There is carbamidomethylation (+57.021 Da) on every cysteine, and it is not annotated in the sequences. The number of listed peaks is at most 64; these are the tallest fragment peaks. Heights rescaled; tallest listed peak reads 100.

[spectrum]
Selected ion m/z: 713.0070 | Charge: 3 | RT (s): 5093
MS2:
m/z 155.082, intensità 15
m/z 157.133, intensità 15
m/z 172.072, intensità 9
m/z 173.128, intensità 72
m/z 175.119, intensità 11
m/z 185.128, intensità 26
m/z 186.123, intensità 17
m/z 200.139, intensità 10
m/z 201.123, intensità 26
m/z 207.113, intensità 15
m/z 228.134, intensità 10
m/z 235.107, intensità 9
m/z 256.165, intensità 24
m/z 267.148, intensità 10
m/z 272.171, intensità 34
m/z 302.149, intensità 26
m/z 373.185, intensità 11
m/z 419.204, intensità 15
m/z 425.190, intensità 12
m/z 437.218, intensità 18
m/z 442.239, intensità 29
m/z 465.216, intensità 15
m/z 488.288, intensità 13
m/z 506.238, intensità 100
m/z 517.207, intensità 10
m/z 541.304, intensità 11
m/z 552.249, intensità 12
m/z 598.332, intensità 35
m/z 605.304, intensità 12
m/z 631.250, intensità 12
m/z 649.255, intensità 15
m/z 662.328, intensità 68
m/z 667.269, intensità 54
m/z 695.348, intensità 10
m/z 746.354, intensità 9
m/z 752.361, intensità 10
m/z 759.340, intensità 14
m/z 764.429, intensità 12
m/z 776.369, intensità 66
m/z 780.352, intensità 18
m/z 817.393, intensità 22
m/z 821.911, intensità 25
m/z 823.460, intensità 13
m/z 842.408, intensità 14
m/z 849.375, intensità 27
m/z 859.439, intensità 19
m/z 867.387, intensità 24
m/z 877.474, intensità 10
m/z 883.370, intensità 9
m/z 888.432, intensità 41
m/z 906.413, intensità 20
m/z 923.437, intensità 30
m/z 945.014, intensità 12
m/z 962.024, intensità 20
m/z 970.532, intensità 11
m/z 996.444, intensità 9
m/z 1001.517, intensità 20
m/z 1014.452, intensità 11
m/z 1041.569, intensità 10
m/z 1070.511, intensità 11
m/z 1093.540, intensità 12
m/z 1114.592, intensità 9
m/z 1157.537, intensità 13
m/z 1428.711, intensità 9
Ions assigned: 175.119 y1, 272.171 y2, 419.204 y3, 506.238 y4, 605.304 y5, 662.328 y6, 776.369 y7, 923.437 y8, 1070.511 y9, 1157.537 y10, 201.123 b2, 752.361 b7, 867.387 b8, 442.239 y4-CH4SO, 541.304 y5-CH4SO, 598.332 y6-CH4SO, 759.340 y7-NH3, 859.439 y8-CH4SO, 906.413 y8-NH3, 1093.540 y10-CH4SO, 849.375 b8-H2O, 173.128 a2, 155.082 int PG, 172.072 int NG, 207.113 int SF-CO, 235.107 int SF, 302.149 int PGF, 465.216 int PGFY, 667.269 int PGFYSD
Suggested sequence: SLPGFYSDISFFNGVSM[Oxidation]PR - 99%
PTMs: oxidation on M17 | Molecular formula: C98H141N23O29S | Monoisotopic mass: 2135.9986 Da | Explained intensity: 61% | Bonds covered: 13 of 18 | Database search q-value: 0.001 | Observed mass: 2135.999 Da | Termini: one end was not made by the enzyme | Stretches of unproven order: S1-L2, P3-S7

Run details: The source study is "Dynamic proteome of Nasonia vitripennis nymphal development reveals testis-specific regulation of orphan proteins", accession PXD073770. Source organism: Nasonia vitripennis. Enzymatic digestion was performed using trypsin. Analysis was carried out on Q Exactive HF.